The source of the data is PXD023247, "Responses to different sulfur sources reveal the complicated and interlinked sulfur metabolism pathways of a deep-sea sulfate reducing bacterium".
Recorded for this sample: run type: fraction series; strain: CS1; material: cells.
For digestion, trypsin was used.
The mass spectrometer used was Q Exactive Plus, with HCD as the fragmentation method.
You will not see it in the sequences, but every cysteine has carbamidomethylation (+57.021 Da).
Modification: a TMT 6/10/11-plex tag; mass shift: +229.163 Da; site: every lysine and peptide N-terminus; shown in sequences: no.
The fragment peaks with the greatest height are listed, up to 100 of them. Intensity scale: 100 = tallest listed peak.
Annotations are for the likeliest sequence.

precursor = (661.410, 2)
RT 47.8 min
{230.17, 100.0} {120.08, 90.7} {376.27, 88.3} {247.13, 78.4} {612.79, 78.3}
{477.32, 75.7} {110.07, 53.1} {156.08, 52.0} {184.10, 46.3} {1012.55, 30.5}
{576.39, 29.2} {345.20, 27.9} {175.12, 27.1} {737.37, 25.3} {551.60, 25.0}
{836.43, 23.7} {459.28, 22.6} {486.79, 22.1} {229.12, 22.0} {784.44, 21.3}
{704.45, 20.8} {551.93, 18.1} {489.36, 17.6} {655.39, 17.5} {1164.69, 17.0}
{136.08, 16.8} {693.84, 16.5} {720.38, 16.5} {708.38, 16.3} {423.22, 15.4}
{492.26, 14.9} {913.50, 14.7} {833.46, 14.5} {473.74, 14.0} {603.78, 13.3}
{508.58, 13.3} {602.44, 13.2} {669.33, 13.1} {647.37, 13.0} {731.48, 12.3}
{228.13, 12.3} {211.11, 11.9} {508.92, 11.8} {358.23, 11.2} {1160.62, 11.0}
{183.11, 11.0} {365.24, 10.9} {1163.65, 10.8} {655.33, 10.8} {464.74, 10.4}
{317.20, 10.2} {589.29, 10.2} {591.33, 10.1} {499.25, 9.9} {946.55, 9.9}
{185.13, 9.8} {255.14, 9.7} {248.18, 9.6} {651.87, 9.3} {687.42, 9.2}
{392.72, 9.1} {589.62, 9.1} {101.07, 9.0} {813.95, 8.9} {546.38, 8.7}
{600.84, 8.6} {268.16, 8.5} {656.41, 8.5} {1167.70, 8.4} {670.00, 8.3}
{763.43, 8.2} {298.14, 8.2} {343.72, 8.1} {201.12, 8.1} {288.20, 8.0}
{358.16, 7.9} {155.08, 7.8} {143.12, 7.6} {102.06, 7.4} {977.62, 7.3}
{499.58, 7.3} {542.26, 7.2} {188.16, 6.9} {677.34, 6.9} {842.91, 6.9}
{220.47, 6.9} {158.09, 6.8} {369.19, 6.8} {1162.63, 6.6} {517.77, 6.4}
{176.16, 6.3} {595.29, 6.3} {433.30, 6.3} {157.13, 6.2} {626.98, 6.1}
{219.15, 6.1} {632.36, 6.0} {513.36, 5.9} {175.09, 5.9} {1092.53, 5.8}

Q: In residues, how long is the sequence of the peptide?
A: It contains 7 residues.

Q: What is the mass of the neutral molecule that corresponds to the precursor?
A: 1320.805 Da, which is the difference m/z − 1.00728 multiplied by 2.

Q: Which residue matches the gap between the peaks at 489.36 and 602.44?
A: The residue mass of leucine or isoleucine (L/I) is 113.08, which matches the gap of 113.08.

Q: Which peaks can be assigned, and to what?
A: y(1) 376.27; y(2) 489.36; y(3) 602.44; y(4) 731.48; y(6) 977.62; b(1) 345.20; b(2) 492.26; b(3) 591.33; b(4) 720.38; b(5) 833.46; b(6) 946.55; a(1) 317.20; imm E 102.06; imm F 120.08; cleaved tag 230.17

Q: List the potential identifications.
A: DFVELIK
Reliability: 99%
Other possibilities: n/a

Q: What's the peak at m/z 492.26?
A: That peak, m/z 492.26, is b(2): the first 2 residues (DF), charge 1+.

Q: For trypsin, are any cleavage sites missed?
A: There are none.

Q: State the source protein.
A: HAMP domain-containing protein (DQK91_13425, A0A6P1ZG45), residues 269 to 275 (other genes whose proteins hold it: 1).

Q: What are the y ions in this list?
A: y1, y2, y3, y4 and y6.